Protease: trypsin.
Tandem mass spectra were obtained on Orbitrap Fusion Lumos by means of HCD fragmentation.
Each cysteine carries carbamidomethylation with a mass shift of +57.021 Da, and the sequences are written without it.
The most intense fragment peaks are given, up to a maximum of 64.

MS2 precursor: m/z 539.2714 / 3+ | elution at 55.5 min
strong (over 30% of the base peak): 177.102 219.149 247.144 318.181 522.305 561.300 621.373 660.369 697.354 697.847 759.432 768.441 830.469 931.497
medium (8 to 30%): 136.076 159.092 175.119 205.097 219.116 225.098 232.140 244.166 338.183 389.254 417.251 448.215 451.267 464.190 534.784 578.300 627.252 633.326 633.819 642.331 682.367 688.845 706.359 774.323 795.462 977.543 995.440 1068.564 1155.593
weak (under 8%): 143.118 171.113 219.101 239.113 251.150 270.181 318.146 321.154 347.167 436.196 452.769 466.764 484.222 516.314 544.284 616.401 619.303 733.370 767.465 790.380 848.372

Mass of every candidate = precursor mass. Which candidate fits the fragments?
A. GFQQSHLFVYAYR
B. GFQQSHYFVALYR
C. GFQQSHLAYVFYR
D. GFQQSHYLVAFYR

Answer B: GFQQSHYFVALYR. Matched fragment ions of the b and y series: 10 for A, 16 for B, 10 for C and 12 for D.

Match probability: 0.99
Fragment annotation:
136.076,imm. Y
143.118,internal VA-CO
171.113,internal VA
175.119,y1
177.102,a2
205.097,b2
219.149,internal FV-CO
225.098,internal SH
247.144,internal FV
318.181,internal FVA
321.154,y2-NH3
338.183,y2
451.267,y3
522.305,y4
534.784,y8²⁺
578.300,y9²⁺
621.373,y5
633.326,y10-H2O²⁺
633.819,y10-NH3²⁺
642.331,y10²⁺
697.354,y11-H2O²⁺
697.847,y11-NH3²⁺
706.359,y11²⁺
768.441,y6
848.372,b7
931.497,y7
995.440,b8
1068.564,y8
1155.593,y9